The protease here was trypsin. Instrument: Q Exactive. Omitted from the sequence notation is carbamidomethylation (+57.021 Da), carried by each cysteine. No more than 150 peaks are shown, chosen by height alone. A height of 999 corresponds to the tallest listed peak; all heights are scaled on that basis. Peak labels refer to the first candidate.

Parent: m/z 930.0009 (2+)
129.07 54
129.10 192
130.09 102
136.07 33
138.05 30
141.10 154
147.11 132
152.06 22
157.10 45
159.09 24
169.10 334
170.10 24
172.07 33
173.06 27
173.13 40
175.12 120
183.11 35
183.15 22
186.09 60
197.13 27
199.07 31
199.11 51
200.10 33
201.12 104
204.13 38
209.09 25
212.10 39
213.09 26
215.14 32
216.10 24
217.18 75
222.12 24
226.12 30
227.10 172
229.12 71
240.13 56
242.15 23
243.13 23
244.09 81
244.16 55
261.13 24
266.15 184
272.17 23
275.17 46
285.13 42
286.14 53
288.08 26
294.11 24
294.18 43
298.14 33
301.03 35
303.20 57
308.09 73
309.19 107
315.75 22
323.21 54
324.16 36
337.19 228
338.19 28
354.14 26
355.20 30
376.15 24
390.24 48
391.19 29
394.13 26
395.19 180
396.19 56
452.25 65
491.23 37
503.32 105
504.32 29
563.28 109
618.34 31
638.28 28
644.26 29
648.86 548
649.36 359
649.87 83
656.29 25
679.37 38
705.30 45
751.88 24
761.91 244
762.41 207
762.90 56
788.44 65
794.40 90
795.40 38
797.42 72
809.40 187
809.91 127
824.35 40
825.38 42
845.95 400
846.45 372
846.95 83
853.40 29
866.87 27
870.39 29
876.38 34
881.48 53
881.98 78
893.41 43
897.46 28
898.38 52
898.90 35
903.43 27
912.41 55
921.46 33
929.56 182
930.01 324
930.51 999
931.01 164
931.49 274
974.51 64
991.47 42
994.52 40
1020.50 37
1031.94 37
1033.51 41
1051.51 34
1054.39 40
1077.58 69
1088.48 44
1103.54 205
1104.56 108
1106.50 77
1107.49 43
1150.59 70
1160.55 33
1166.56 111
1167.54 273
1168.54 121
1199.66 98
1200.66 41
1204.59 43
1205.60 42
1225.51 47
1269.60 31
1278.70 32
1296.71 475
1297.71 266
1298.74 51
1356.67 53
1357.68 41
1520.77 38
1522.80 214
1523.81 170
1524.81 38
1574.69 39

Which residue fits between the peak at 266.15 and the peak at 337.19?
Gap: 71.04 | Match: alanine (A) | Residue mass: 71.04

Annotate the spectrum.
129.10: y1-H2O; 130.09: y1-NH3; 141.10: a2; 147.11: y1; 157.10: internal GV; 169.10: b2; 170.10: b2 isotope; 173.13: internal LS-CO; 183.11: internal LS-H2O; 199.11: internal PE-CO; 201.12: internal LS; 209.09: internal PE-H2O; 227.10: internal PE; 229.12: internal DL; 240.13: internal APA; 266.15: b3; 286.14: internal DAV; 298.14: internal APE; 303.20: y3; 309.19: a4; 323.21: internal PPK; 324.16: internal PEP; 337.19: b4; 338.19: b4 isotope; 390.24: y4; 395.19: internal PAPE; 396.19: internal PAPE isotope; 452.25: internal EPPK; 503.32: y5; 504.32: y5 isotope; 563.28: b6; 618.34: y6; 648.86: y13^2; 649.36: y13^2 isotope; 649.87: y13^2 2nd isotope; 761.91: y15^2; 762.41: y15^2 isotope; 762.90: y15^2 2nd isotope; 788.44: y8; 797.42: y16^2; 845.95: y17^2; 846.45: y17^2 isotope; 846.95: y17^2 2nd isotope; 881.48: y18^2; 881.98: y18^2 isotope; 974.51: y10; 1199.66: y12; 1200.66: y12 isotope; 1278.70: y13-H2O; 1296.71: y13; 1297.71: y13 isotope; 1356.67: b14; 1357.68: b14 isotope; 1522.80: y15; 1523.81: y15 isotope; 1524.81: y15 2nd isotope

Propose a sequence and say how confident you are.
PAPAPEPPKADAVDLSGVK (confident)

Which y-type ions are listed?
y1, y3, y4, y5, y6, y8, y10, y12, y13, y15, y16, y17 and y18.

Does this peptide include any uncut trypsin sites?
Uncut after K9; total 1.